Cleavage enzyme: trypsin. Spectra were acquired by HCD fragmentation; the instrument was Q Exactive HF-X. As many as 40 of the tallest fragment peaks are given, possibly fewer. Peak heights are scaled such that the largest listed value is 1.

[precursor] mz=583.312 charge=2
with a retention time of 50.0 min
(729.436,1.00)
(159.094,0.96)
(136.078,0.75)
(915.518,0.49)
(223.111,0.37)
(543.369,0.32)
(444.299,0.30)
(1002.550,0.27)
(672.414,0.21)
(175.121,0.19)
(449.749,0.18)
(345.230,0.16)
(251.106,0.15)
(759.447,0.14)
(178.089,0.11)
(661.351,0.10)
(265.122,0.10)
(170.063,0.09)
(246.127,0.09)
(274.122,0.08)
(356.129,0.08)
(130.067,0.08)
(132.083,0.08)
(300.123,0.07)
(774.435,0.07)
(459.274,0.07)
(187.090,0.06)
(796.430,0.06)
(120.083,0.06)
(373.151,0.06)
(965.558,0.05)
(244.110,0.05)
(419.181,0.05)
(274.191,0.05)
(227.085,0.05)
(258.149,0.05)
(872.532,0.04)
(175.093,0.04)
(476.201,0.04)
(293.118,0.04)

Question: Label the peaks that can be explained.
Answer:
m/z 136.078: imm. Y
m/z 159.094: imm. W
m/z 175.121: y1
m/z 223.111: a2
m/z 244.110: internal WG
m/z 246.127: internal SW-CO
m/z 251.106: b2
m/z 274.122: internal SW
m/z 274.191: y2
m/z 345.230: y3
m/z 419.181: b3-H2O
m/z 444.299: y4
m/z 449.749: y8-NH3^2
m/z 476.201: b4-H2O
m/z 543.369: y5
m/z 672.414: y6
m/z 729.436: y7
m/z 915.518: y8
m/z 1002.550: y9

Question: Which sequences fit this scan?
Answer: {"YSWGEVVAVR": "secure, 99%"}